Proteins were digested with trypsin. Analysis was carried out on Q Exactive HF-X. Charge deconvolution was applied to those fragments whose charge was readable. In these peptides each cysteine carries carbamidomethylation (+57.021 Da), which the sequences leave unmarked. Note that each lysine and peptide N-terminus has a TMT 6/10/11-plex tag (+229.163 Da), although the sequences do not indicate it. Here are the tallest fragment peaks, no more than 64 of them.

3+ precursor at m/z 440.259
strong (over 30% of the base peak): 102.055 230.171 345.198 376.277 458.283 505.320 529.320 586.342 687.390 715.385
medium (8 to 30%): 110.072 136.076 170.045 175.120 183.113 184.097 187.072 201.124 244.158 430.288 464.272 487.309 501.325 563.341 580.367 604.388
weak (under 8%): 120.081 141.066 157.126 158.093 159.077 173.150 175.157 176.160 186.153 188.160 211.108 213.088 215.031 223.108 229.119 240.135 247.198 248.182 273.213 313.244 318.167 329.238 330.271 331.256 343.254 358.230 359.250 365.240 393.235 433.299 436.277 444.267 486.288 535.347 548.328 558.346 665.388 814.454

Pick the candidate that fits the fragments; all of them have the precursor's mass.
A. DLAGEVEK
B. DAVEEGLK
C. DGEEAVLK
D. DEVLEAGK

It is A, DLAGEVEK. Matched b and y ion counts: 9 for A, 2 for B, 2 for C and 3 for D.

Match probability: 99%
Explained peaks:
mz,ion
102.06,Imm-E
159.08,int. GE-CO
187.07,int. GE
201.12,int. EV-CO
211.11,int. EV-H2O
229.12,int. EV
230.17,cleaved tag
244.16,y2-H2O^2+
345.20,b1
359.25,y1-NH3
376.28,y1
430.29,a2
458.28,b2
487.31,y2-H2O
501.33,a3
505.32,y2
529.32,b3
558.35,a4
586.34,b4
604.39,y3
687.39,a5
715.39,b5
814.45,b6